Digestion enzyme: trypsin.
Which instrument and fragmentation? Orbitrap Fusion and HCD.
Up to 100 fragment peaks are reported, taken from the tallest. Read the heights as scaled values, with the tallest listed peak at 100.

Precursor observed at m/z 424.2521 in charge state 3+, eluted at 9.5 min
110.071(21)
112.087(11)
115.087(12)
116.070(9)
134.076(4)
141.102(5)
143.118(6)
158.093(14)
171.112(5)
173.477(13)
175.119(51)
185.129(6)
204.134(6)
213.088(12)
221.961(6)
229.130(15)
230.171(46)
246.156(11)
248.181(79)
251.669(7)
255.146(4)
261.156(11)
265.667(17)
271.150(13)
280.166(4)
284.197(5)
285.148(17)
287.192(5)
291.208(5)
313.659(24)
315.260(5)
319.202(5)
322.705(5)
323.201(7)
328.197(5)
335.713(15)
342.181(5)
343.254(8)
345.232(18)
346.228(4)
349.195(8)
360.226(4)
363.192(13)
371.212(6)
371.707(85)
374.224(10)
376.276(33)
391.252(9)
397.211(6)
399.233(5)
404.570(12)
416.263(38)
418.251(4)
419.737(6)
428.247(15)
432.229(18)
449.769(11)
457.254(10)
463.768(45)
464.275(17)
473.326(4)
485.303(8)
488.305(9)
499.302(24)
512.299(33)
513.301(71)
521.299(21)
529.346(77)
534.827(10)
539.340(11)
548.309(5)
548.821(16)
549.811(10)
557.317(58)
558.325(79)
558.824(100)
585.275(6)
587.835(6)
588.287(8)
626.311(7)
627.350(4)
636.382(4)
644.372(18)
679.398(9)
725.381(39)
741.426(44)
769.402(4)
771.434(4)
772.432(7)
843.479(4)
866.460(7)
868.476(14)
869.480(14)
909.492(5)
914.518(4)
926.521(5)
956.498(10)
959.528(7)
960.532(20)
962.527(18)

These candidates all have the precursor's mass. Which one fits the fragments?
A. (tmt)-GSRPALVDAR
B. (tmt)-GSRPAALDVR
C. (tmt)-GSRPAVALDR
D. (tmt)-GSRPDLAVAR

Answer D: (tmt)-GSRPDLAVAR.

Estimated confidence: high
Ions assigned: 112.09 (Imm-R-NH3); 158.09 (y1-NH3); 175.12 (y1); 229.13 (y2-NH3); 230.17 (cleaved tag); 246.16 (y2); 265.67 (b3^2+); 284.20 (int LAV); 287.19 (b1); 328.20 (y3-NH3); 346.23 (a2); 363.19 (b5-NH3^2+); 371.21 (y7^2+); 371.71 (b5^2+); 374.22 (b2); 397.21 (int PDLA); 399.23 (y4-NH3); 416.26 (y4); 418.25 (parent-H2O^3+); 419.74 (b6-NH3^2+); 428.25 (b6^2+); 463.77 (b7^2+); 513.30 (b8^2+); 529.35 (y5); 548.82 (b9^2+); 627.35 (y6-NH3); 644.37 (y6); 725.38 (b5-NH3); 741.43 (y7); 909.49 (b7-NH3); 926.52 (b7)